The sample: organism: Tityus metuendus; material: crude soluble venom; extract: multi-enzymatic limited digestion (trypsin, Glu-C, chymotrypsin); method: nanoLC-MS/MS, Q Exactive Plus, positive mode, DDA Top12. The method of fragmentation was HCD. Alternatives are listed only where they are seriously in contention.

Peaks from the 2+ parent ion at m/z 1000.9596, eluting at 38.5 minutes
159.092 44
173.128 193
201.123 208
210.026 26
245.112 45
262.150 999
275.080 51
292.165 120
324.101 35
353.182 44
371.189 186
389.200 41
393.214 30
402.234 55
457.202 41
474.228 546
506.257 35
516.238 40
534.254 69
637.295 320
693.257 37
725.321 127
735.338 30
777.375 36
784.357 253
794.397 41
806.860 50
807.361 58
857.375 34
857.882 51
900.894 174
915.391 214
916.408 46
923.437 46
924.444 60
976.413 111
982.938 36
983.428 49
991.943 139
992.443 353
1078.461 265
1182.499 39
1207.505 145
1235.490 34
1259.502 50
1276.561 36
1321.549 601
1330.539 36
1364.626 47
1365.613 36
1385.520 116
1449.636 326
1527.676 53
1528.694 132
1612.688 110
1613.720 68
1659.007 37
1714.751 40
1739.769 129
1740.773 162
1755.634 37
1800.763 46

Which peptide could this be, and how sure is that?
SLSTYKNEYMFYPDSR [99%]

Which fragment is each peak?
- a2, 173.128
- b2, 201.123
- y2, 262.150
- int(YK), 292.165
- b4-H2O, 371.189
- b4, 389.200
- int(TYK), 393.214
- y4-NH3, 457.202
- y4, 474.228
- b5-H2O, 534.254
- y5, 637.295
- y11²⁺, 725.321
- b7-NH3, 777.375
- y6, 784.357
- b7, 794.397
- y12²⁺, 806.860
- y12²⁺ iso1, 807.361
- y13²⁺, 857.375
- y13²⁺ iso1, 857.882
- y14²⁺, 900.894
- y7, 915.391
- b8, 923.437
- p-H2O²⁺, 991.943
- p-NH3²⁺, 992.443
- y8, 1078.461
- y9, 1207.505
- y10, 1321.549
- b11, 1364.626
- y11, 1449.636
- b12, 1527.676
- y12, 1612.688
- b14, 1739.769
- b14 iso1, 1740.773
- y14, 1800.763

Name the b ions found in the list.
b2, b4, b7, b8, b11, b12 and b14.

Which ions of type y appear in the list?
y2, y4, y5, y6, y7, y8, y9, y10, y11, y12, y13 and y14.

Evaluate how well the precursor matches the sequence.
With a calculated m/z of 1000.9566, the error comes to +3.0 ppm.